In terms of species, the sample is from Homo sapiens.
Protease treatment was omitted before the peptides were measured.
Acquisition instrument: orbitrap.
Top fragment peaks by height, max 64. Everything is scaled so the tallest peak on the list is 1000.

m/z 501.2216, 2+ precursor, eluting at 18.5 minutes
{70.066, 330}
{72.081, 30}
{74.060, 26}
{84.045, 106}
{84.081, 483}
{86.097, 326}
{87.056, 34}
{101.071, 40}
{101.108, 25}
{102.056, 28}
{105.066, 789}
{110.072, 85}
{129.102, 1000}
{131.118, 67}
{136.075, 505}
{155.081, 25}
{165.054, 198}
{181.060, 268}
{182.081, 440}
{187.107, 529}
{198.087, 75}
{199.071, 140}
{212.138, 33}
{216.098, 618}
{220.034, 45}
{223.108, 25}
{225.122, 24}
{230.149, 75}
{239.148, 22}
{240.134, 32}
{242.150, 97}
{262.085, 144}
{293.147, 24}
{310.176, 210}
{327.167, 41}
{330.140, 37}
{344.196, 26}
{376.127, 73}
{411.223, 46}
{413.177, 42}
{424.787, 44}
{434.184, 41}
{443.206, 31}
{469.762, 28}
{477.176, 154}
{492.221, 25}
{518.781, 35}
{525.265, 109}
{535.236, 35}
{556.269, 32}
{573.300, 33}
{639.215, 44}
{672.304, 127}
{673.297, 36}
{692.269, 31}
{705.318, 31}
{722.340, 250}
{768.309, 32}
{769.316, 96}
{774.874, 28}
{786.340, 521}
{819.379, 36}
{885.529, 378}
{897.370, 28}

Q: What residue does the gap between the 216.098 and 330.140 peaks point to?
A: The difference is 114.042, which corresponds to asparagine (N), residue mass 114.043.

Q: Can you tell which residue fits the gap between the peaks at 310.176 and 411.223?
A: Spacing 101.047 -> threonine (T), residue mass 101.048.

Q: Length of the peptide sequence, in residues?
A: The peptide has 8 residues.

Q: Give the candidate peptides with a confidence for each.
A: SQNM[Oxidation]NTKY
Confidence: 99%

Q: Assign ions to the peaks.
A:
| m/z | ion |
|---|---|
| 182.081 | y1+ |
| 310.176 | y2+ |
| 411.223 | y3+ |
| 525.265 | y4+ |
| 672.304 | y5+ |
| 786.340 | y6+ |
| 216.098 | b2+ |
| 330.140 | b3+ |
| 477.176 | b4+ |
| 692.269 | b6+ |
| 293.147 | y2-NH3+ |
| 769.316 | y6-NH3+ |
| 897.370 | y7-NH3+ |
| 198.087 | b2-H2O+ |
| 199.071 | b2-NH3+ |
| 413.177 | b4-CH4SO+ |
| 376.127 | internal NM[Oxidation]N |
| 74.060 | imm T |
| 84.045 | imm Q-NH3 |
| 84.081 | imm K-NH3 |
| 87.056 | imm N |
| 101.071 | imm Q |
| 101.108 | imm K |
| 136.075 | imm Y |

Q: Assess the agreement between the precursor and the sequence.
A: The theoretical value, m/z 501.2215, yields a relative error of +0.3 ppm.

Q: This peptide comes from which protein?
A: Exportin-1 (XPO1, O14980), residues 70 to 77.